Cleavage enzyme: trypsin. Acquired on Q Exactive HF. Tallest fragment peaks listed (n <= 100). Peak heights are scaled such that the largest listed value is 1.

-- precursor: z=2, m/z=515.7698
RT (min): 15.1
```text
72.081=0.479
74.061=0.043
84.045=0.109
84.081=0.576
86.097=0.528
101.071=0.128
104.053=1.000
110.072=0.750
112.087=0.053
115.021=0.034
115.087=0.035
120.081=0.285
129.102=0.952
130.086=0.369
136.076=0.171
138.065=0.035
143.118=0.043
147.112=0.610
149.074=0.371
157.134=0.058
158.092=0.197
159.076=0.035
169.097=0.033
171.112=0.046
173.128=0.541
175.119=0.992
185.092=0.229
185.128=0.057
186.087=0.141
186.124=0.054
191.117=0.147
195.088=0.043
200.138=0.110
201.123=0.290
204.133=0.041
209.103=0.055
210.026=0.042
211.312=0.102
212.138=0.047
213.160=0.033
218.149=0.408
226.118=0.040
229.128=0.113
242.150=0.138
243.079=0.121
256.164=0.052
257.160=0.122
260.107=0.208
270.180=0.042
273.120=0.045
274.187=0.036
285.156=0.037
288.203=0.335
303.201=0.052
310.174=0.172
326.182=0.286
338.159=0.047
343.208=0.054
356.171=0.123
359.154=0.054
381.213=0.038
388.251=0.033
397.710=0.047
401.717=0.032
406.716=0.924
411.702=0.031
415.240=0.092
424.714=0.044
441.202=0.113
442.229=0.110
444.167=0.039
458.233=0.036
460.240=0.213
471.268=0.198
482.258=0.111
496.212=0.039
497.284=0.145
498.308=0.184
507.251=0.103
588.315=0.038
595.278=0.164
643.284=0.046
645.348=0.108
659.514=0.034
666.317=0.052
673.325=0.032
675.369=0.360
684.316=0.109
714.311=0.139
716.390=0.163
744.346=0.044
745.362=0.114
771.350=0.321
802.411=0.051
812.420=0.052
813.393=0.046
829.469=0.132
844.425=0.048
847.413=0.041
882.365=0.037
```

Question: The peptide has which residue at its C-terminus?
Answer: That is lysine (K).

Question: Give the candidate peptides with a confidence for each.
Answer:
1) FAHGTEAVAK [99%]

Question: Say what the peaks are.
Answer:
* 129.10 = y1-H2O
* 406.72 = y8 2+
* 110.07 = immonium H
* 147.11 = y1
* 84.08 = immonium K-NH3
* 72.08 = immonium V
* 218.15 = y2
* 130.09 = y1-NH3
* 675.37 = y7
* 201.12 = y2-NH3
* 120.08 = immonium F
* 191.12 = a2
* 714.31 = b7
* 242.15 = AVA internal
* 356.17 = b3
* 442.23 = y9 2+
* 200.14 = y2-H2O
* 84.05 = immonium E-H2O
* 507.25 = prec-NH3 2+
* 359.15 = GTEA internal
* 812.42 = y8
* 397.71 = y8-H2O 2+
* 338.16 = b3-H2O
* 813.39 = b8
* 643.28 = b6
* 74.06 = immonium T
* 388.25 = y4

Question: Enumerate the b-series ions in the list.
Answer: b3, b6, b7 and b8.

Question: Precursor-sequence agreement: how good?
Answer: Error +0.7 ppm vs. calculated m/z 515.7694.

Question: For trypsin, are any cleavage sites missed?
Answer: Missed cleavages: none.

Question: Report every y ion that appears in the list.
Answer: y1, y2, y4, y7, y8 and y9.